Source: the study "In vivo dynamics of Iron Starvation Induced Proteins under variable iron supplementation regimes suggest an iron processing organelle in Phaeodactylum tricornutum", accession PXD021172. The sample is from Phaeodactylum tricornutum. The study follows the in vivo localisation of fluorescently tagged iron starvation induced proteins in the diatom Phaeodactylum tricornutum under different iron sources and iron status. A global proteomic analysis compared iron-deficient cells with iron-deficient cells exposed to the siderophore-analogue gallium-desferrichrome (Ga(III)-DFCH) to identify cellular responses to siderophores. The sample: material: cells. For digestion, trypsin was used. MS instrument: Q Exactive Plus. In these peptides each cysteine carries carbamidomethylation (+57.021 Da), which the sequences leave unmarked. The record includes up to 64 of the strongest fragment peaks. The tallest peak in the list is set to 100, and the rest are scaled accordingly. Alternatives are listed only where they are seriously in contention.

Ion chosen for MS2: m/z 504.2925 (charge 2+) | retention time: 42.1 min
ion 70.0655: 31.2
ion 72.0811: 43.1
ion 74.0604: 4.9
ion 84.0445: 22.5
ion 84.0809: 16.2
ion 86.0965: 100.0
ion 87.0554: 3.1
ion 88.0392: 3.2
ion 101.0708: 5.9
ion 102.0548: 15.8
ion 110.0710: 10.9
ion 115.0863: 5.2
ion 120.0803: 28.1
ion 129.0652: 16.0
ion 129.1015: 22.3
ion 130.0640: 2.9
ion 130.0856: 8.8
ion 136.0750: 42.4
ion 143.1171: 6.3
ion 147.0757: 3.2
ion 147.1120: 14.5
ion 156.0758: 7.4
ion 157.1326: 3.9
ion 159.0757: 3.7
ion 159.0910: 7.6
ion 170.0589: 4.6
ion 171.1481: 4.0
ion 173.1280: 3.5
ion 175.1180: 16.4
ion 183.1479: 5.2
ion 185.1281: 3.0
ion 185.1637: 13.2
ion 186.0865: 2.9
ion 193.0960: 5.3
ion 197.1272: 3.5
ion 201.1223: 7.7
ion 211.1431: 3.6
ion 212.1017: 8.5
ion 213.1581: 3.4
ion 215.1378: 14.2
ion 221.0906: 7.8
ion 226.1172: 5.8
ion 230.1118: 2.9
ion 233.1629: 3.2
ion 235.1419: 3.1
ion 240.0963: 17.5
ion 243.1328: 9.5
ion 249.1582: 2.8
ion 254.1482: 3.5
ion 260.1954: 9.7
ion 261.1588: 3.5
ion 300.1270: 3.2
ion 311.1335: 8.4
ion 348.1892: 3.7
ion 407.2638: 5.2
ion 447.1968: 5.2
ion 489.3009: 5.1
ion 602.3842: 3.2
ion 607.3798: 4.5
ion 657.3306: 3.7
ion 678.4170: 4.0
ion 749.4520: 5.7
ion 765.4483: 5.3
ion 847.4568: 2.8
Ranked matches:
- LEYLGTALK, 0.98
Mods: none
Elemental formula: C47H78N10O14
Precursor error: +0.5 ppm
Explained intensity: 47%
Backbone bonds with an ion: 5 of 8
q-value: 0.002
Precursor neutral mass: 1006.570 Da
Fragment ions:
74.0604	T immonium
84.0445	E-H2O immonium
84.0809	K-NH3 immonium
86.0965	L/I immonium
102.0548	E immonium
129.1015	y1-H2O
130.0856	y1-NH3
136.0750	Y immonium
147.1120	y1
212.1017	int. GTA-H2O
215.1378	a2
230.1118	int. GTA
243.1328	b2
260.1954	y2
489.3009	y5
602.3842	y6
765.4483	y7